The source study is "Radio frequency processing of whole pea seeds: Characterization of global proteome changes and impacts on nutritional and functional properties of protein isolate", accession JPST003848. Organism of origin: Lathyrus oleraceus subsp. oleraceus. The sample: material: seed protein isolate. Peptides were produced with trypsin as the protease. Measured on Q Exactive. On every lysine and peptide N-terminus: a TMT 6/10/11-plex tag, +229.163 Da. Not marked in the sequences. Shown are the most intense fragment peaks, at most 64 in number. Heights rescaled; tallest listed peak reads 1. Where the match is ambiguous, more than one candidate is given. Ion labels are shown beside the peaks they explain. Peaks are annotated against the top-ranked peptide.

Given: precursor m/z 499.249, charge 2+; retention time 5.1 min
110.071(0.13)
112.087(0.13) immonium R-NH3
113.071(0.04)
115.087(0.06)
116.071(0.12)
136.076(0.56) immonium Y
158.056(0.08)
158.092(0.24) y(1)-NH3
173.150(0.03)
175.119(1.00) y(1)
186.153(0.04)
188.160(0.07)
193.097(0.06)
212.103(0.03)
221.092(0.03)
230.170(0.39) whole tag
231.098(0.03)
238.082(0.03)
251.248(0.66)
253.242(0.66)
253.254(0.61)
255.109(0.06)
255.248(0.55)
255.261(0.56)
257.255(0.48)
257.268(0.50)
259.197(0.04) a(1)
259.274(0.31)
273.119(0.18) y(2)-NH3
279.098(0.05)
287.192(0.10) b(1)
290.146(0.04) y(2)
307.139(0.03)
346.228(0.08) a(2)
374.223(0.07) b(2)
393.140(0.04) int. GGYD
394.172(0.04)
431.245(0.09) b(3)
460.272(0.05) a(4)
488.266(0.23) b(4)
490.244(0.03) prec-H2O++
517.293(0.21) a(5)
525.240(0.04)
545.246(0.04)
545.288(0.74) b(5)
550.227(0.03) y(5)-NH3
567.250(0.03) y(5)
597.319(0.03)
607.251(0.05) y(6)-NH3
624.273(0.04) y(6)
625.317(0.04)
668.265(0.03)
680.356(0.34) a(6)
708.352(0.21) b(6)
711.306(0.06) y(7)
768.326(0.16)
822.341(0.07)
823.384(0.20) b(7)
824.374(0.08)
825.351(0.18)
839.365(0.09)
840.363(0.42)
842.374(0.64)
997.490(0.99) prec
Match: GSGGGYDR
Confidence: confident, 99%
Other candidates: none
Modifications: only the fixed ones | Molecular formula: C38[13C]4H65N12[15N]O15 | Calculated monoisotopic mass: 996.4828 Da | Intensity explained: 47% | Bond coverage: 7 of 7 | Observed mass: 996.483 Da | Residues the ladder does not order: none